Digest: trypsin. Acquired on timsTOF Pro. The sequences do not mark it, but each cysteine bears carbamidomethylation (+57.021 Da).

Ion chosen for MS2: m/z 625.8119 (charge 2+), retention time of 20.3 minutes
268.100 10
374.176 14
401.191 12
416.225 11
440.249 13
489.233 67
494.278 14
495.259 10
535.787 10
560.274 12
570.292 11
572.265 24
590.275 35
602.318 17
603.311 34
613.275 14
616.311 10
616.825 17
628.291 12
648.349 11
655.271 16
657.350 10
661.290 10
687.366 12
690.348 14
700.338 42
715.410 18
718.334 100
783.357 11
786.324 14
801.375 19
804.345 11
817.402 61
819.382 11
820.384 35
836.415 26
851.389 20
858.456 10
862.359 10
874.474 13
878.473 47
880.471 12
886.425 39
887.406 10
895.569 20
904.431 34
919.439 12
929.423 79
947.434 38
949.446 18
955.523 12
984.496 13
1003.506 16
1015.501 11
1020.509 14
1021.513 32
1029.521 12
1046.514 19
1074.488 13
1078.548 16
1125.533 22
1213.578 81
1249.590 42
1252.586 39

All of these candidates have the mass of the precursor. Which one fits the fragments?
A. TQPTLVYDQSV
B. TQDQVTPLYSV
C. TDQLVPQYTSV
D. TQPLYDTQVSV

D fits best.

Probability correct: 99%
Labelled peaks:
ion	m/z
b4	440.249
PLYD internal	489.233
PLYDT internal	590.275
b5	603.311
b6	718.334
b7-H2O	801.375
b7	819.382
b8-H2O	929.423
b8	947.434
y9-H2O	1003.506
y9	1021.513
b9	1046.514